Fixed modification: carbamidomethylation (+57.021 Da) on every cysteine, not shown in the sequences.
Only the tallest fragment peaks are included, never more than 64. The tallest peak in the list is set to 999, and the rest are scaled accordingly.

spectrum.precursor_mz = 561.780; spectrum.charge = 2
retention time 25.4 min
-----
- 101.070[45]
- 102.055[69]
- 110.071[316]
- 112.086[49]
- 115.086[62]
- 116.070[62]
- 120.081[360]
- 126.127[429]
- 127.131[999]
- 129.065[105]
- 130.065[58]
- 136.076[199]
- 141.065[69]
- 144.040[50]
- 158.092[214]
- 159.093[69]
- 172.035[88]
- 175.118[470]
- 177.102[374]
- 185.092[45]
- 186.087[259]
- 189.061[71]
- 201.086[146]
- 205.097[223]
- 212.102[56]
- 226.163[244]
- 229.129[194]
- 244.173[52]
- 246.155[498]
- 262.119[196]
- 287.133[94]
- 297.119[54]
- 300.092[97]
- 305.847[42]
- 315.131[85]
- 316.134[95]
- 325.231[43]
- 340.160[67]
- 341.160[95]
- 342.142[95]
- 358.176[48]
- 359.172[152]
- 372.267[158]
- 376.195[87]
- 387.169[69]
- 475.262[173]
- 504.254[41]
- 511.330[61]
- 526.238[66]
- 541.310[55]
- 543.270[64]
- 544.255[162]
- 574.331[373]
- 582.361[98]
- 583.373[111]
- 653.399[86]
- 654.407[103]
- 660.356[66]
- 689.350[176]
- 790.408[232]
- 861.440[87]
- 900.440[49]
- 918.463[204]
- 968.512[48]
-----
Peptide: GFGATDVVNSR
Confidence: very high
Next best: none in contention
Modifications: none
Formula: C47H75N15O17
Calculated monoisotopic mass: 1121.5465 Da
Bond coverage: 7 of 10
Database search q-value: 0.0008
Protein's organism: Actinosynnema pretiosum
Neutral mass: 1121.545 Da
Order not fixed by the main ion series: G1-F2, T5-D6, N9-S10
Labelled peaks: {"112.086": "immonium R-NH3", "120.081": "immonium F", "158.092": "y1-NH3", "159.093": "y1-NH3 isotope", "175.118": "y1", "177.102": "a2", "205.097": "b2", "262.119": "b3", "376.195": "y3", "475.262": "y4", "574.331": "y5", "790.408": "y7", "861.440": "y8", "918.463": "y9"}

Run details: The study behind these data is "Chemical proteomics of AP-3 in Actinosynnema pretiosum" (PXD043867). The sample was obtained from Actinosynnema pretiosum. Sample conditions: strain: ATCC 31280; material: mycelium cell lysate; genotype: wild type; extract: photoaffinity probe pull-down, streptavidin enrichment; tmt mix: dead-YNE control probe (126) and QG-YNE AP-3 probe (127). Proteolysis: trypsin. Acquisition: HCD on Orbitrap Fusion Lumos.